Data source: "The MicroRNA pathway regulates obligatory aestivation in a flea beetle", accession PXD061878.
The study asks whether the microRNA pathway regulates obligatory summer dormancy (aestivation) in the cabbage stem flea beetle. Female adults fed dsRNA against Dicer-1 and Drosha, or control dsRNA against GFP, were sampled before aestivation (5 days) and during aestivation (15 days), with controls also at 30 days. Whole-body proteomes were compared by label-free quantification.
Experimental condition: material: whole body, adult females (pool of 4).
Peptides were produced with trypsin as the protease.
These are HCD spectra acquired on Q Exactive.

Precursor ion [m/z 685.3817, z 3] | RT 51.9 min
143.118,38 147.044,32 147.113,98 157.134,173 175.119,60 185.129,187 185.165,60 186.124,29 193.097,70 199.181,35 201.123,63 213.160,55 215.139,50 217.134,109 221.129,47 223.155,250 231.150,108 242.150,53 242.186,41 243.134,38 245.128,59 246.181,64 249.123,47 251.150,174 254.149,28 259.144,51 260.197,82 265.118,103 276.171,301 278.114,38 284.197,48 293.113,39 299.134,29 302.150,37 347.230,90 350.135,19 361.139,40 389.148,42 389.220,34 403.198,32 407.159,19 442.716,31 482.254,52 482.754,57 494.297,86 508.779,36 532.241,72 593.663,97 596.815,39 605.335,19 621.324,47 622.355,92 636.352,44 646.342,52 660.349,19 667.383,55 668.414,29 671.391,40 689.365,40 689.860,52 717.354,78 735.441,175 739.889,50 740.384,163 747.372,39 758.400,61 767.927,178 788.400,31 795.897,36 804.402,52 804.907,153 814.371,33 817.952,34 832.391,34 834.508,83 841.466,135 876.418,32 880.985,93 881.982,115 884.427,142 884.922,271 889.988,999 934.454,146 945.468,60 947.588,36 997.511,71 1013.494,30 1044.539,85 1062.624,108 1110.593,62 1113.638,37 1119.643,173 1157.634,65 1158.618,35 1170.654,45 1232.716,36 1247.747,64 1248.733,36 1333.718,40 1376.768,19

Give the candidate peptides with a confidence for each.
- FKPFGTEGKDLVIQFTVK (0.99)

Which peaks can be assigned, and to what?
y(1): 147.11
y(2): 246.18
y(3): 347.23
y(4): 494.30
y(5): 622.36
y(6): 735.44
y(7): 834.51
y(8): 947.59
y(9): 1062.62
y(11): 1247.75
y(12): 1376.77
y(14)++: 767.93
y(15)++: 841.47
y(16)++: 889.99
y(16)+++: 593.66
b(2): 276.17
b(12)++: 660.35
y(5)-NH3: 605.34
y(16)-H2O++: 880.99
b(2)-NH3: 259.14
int. PFG: 302.15
int. IQF: 389.22
int. PFGT: 403.20
int. PFGTE: 532.24